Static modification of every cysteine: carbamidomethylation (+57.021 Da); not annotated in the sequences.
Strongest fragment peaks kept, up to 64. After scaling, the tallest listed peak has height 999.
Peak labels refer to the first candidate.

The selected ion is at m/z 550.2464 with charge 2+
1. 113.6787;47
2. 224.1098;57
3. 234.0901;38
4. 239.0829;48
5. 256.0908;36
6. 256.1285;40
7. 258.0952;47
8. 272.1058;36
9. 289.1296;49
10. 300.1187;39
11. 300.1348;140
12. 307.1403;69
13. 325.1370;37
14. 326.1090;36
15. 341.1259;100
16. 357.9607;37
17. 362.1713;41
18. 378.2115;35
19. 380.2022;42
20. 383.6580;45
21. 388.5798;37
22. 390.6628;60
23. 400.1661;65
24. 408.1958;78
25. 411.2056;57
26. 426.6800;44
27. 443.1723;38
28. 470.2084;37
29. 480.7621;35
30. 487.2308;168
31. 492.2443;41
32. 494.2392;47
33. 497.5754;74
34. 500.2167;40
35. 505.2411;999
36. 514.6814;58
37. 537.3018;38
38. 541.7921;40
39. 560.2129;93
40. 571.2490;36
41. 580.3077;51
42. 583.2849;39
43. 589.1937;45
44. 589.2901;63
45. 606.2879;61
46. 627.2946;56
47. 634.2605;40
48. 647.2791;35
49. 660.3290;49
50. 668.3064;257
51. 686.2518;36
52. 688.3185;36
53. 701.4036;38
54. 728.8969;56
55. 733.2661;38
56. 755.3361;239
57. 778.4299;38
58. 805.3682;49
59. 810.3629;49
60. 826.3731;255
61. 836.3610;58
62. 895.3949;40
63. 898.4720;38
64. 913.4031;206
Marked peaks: y2 +CK at 307.14, y4 +PT at 505.24, y5 +Y at 668.31, y6 +S at 755.34, y7 +A at 826.37, y8 +S at 913.40, y2-H2O at 289.13, y4-H2O at 487.23, y8-H2O at 895.39, YPT internal at 362.17
Interpretation: WSASYPTCK - 0.99
Theoretical neutral mass: 1098.4804 Da
Share of listed intensity explained: 47%
Bond coverage: 6 of 8
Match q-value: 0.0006
Order taken from the database: P6-T7, C8-K9

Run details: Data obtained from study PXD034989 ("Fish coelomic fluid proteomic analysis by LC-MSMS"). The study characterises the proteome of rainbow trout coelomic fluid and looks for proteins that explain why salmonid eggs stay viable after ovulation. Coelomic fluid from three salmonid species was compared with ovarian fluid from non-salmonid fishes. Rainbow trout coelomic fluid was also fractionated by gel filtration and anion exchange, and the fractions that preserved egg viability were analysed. Proteolytic enzyme: trypsin. Mass spectrometer used: timsTOF Pro.